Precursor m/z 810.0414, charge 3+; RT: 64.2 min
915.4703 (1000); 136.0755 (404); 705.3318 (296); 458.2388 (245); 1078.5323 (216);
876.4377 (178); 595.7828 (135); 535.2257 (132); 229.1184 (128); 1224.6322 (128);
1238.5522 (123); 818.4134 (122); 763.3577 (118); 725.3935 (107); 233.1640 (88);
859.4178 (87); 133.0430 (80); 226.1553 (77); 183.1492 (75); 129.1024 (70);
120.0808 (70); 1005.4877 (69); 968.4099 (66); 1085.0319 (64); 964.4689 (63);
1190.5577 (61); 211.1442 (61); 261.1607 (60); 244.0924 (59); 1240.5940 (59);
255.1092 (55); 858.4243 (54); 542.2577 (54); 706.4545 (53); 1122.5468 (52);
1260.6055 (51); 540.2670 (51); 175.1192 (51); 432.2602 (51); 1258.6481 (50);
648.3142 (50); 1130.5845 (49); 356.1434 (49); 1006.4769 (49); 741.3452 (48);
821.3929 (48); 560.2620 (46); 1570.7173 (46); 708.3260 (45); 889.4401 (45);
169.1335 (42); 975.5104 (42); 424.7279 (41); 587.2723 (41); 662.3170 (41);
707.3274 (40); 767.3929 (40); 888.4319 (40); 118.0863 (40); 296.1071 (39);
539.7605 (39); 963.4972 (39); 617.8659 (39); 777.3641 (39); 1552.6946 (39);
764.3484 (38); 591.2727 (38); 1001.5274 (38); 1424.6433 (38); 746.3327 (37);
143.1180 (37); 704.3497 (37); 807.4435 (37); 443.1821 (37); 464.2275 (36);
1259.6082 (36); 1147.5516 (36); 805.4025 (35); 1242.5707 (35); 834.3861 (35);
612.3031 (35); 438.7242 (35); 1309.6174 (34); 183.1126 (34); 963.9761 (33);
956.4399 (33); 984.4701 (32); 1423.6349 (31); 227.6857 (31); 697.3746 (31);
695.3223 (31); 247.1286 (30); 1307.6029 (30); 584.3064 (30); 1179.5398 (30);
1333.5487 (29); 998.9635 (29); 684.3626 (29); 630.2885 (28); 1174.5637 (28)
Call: IFK(carb)GC(cam)NIENAC(cam)YPLGIC(cam)AER
Match confidence: 80%
Next best: (carb)-IFKGC(cam)NIENAC(cam)YPLGIC(cam)AER (10%)
The peaks do not settle the modification site.
Protein: Cytidine deaminase (CDA, P32320) | Position in protein: 49-68 | Measured neutral mass: 2427.102 Da
Fragment matches (first sequence):
- immonium F, 120.08
- immonium C(cam), 133.04
- immonium Y, 136.08
- y1, 175.12
- int. PL-28, 183.15
- int. PL, 211.14
- a2, 233.16
- int. EN, 244.09
- b2, 261.16
- b3, 432.26
- b7^2, 438.72
- y8^2, 458.24
- y4, 535.23
- y9^2, 539.76
- y9^2 isotope, 540.27
- b9^2, 560.26
- b10-17^2, 587.27
- b10^2, 595.78
- y5, 648.31
- y6, 705.33
- b6-17, 746.33
- b6, 763.36
- y7, 818.41
- b7-18, 858.42
- b7-17, 859.42
- b7, 876.44
- y8, 915.47
- b8, 1005.49
- y9, 1078.53
- b10, 1190.56
- y10, 1238.55
- y11, 1309.62
- b11-17, 1333.55
- y12, 1423.63
- y12 isotope, 1424.64
- y13, 1552.69

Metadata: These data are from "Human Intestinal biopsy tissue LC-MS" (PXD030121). Material from Homo sapiens was analysed. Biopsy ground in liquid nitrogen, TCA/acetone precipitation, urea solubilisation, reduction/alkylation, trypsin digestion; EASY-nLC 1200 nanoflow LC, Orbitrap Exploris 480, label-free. Sample conditions: material: colon biopsy tissue; clinical group: severe ulcerative colitis; treatment: none (no infliximab history). Proteins were cut into peptides with trypsin. Instrument: Orbitrap Exploris 480; fragmentation: HCD.